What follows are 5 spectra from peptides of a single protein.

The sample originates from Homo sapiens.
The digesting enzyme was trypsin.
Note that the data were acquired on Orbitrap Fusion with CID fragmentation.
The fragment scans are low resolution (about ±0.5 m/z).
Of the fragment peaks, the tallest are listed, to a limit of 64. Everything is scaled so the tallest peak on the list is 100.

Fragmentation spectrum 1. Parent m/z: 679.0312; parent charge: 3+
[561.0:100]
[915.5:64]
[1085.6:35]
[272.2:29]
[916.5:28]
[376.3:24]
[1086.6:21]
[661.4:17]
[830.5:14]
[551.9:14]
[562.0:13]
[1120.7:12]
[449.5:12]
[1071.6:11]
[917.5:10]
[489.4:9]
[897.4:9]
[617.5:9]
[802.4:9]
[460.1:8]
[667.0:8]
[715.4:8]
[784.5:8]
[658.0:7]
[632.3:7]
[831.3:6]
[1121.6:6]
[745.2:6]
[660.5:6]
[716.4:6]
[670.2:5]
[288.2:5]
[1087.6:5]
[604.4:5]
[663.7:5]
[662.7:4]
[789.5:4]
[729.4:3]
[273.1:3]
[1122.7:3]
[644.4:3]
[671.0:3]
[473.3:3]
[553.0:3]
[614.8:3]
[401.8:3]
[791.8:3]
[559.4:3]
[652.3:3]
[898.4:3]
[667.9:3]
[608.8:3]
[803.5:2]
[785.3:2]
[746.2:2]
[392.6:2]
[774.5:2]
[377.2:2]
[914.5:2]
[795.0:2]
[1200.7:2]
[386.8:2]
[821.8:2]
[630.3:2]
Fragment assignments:
y(1)	376.3
y(1) isotope	377.2
b(7)-H2O 2+	449.5
a(3)	473.3
y(2)	489.4
y(8)-H2O 2+	551.9
y(8) 2+	561.0
y(3)	604.4
b(10)-H2O 2+	614.8
y(9) 2+	617.5
y(4)-NH3	644.4
y(4)	661.4
b(5)	715.4
b(6)-H2O	784.5
b(6)-H2O isotope	785.3
y(5)	789.5
b(6)	802.4
b(14) 2+	830.5
b(7)-H2O	897.4
b(7)-H2O isotope	898.4
b(7)	915.5
b(7) isotope	916.5
y(8)	1120.7
y(8) isotope	1121.6
Likeliest peptide: (+229.16)-AEADVSLPSM(+15.99)QGDLK(+229.16)
Match probability: 0.99
Next best: none close

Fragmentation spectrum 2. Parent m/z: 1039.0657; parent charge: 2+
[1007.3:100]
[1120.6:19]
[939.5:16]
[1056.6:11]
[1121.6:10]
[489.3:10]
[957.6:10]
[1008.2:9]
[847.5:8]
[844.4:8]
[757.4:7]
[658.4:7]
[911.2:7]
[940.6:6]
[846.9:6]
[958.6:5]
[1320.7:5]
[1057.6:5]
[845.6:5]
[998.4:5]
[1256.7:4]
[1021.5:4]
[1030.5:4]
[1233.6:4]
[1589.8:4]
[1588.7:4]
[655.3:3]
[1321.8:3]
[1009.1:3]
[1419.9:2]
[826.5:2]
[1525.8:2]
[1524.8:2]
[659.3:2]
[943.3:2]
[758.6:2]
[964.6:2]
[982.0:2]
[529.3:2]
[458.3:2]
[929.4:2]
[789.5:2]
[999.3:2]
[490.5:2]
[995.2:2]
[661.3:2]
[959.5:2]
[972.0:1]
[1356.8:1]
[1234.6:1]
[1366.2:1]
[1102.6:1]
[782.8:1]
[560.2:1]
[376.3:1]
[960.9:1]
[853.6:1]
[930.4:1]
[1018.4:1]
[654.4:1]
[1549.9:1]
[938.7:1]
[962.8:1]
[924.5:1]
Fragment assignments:
y(1)	376.3
y(2)	489.3
y(2) isotope	490.5
b(4)	658.4
b(4) isotope	659.3
b(5)	757.4
b(5) isotope	758.6
y(5)	789.5
b(6)-H2O	826.5
b(6)	844.4
b(6) isotope	845.6
b(7)-H2O	939.5
b(7)-H2O isotope	940.6
b(7)	957.6
b(7) isotope	958.6
y(8)	1120.6
y(8) isotope	1121.6
y(9)	1233.6
y(9) isotope	1234.6
y(10)	1320.7
y(10) isotope	1321.8
y(11)	1419.9
b(13)	1588.7
b(13) isotope	1589.8
Likeliest peptide: (+229.16)-VEAEVSLPSM(+15.99)QGDLK(+229.16)
Match probability: 0.98
Next best: none close

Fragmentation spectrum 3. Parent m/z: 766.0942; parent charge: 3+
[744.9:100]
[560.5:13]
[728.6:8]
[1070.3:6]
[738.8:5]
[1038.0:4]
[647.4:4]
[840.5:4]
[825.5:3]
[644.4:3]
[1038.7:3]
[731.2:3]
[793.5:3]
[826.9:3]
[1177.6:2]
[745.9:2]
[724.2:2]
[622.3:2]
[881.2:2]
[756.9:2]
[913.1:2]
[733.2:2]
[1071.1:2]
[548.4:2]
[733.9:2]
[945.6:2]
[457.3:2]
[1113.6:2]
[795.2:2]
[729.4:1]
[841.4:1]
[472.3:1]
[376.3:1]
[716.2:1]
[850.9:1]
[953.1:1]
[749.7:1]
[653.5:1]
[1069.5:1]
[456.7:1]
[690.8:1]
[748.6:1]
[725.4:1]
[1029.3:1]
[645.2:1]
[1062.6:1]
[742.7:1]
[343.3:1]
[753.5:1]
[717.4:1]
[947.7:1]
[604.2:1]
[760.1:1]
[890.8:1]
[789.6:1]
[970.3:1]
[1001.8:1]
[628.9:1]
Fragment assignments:
y(6) 2+	560.5
b(4)	644.4
b(4) isotope	645.2
y(4)	647.4
y(10)-H2O 2+ or y(10)-NH3 2+	744.9
b(11) 2+	825.5
y(11) 2+	826.9
b(9)	1177.6
Likeliest peptide: (+229.16)-LEGDM(+15.99)SLADK(+229.16)DVTAK(+229.16)
Match probability: 0.99
Next best: none close

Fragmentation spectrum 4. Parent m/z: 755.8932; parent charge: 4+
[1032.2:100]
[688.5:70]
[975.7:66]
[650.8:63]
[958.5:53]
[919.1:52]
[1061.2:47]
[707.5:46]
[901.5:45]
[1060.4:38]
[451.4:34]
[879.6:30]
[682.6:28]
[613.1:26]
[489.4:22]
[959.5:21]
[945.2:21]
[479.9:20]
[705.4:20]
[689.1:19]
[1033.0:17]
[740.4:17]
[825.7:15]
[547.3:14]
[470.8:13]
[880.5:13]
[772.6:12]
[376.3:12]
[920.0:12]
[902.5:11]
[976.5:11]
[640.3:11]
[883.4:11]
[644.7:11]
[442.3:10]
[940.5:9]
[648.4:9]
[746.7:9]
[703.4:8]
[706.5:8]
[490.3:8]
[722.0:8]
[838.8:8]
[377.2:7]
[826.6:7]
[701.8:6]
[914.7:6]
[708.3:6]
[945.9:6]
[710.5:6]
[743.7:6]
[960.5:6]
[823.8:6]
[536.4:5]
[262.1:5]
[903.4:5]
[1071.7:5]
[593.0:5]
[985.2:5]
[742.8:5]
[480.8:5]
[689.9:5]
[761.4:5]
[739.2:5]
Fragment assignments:
y(2)	262.1
y(9) 2+	451.4
y(10) 2+	479.9
y(11) 2+	536.4
y(5)	547.3
y(12) 2+	593.0
y(6)	648.4
y(7)	705.4
y(7) isotope	706.5
b(9) 2+	761.4
y(9)-H2O	883.4
y(9)	901.5
y(9) isotope	902.5
b(12) 2+	919.1
y(10)-H2O	940.5
y(10)	958.5
y(10) isotope	959.5
b(13) 2+	975.7
b(14) 2+	1032.2
b(15) 2+	1060.4
y(11)	1071.7
Likeliest peptide: (+229.16)-ESFSPEEK(+229.16)EEGELIGPVGTGLDSR
Match probability: 0.99
Next best: none close

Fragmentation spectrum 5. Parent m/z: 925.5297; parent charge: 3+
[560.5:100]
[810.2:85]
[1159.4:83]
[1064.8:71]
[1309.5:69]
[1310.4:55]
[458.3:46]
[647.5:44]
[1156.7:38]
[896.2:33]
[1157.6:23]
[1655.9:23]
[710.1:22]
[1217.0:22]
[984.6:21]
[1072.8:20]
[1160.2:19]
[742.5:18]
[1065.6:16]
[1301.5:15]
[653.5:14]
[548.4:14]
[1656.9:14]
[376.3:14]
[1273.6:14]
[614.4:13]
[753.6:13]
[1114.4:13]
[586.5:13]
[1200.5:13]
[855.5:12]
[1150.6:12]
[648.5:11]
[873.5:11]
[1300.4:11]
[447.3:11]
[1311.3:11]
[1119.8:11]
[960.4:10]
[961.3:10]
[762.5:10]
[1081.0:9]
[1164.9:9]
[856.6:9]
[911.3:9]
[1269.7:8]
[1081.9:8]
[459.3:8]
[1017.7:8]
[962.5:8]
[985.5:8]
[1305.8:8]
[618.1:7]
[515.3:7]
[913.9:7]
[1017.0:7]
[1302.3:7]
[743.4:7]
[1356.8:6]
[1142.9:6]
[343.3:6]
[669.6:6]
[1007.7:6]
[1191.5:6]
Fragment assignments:
b(1)	343.3
y(1)	376.3
y(2)	447.3
b(2)	458.3
b(2) isotope	459.3
b(3)	515.3
y(3)	548.4
y(6) 2+	560.5
b(4)	614.4
y(7) 2+	618.1
y(4)	647.5
y(4) isotope	648.5
y(8) 2+	653.5
y(9) 2+	710.1
b(5)	742.5
b(5) isotope	743.4
y(10) 2+	753.6
y(5)	762.5
y(11) 2+	810.2
b(6)	855.5
y(13) 2+	896.2
y(14) 2+	960.4
b(7)	984.6
b(7) isotope	985.5
y(15) 2+	1017.0
b(16) 2+	1064.8
y(16) 2+	1081.0
b(17) 2+	1114.4
y(6)	1119.8
b(9)	1156.7
b(9) isotope	1157.6
y(18) 2+	1159.4
b(18) 2+	1164.9
b(19) 2+	1200.5
y(19) 2+	1217.0
b(10)	1269.7
y(8)	1305.8
b(11)	1356.8
b(14)	1655.9
b(14) isotope	1656.9
Likeliest peptide: (+229.16)-LDGVQLEGDLSLADK(+229.16)DVTAK(+229.16)
Match probability: 0.99
Next best: none close

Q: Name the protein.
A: Protein AHNAK2 (AHNAK2, Q8IVF2).